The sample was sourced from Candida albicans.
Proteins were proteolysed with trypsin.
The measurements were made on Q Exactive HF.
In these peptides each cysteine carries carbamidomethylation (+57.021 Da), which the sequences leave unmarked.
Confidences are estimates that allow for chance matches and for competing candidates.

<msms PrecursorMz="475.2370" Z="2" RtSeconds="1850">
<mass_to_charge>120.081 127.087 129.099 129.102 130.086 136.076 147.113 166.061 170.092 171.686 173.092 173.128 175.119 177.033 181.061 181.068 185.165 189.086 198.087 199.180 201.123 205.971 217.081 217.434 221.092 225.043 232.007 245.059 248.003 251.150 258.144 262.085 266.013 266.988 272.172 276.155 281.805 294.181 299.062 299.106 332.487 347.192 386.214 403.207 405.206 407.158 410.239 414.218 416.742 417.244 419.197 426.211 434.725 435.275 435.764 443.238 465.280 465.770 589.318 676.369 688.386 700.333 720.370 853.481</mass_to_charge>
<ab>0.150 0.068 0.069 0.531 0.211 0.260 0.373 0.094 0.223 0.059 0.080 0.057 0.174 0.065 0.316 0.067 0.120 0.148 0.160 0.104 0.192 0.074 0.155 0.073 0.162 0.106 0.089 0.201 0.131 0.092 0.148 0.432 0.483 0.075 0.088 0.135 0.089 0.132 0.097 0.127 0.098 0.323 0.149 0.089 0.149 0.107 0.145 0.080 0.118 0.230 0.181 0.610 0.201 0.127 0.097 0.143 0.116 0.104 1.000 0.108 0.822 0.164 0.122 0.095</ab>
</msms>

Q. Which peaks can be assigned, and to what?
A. 147.11 [y1 +K] | 276.16 [y2 +E] | 347.19 [y3 +A] | 589.32 [y5 +LE] | 688.39 [y6 +V] | 262.09 [b2 +NM(ox)] | 129.10 [y1-18] | 130.09 [y1-17] | 258.14 [y2-18] | 198.09 [b2-64] | 245.06 [b2-17] | 410.24 [b4-64] | 443.24 [precursor-64(2+)]

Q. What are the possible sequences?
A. NM(ox)VLEAEK (confidence 99%)

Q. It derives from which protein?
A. Cystathionine beta-synthase (CYS4, Q59T95), residues 59 to 66.

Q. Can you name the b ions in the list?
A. b2.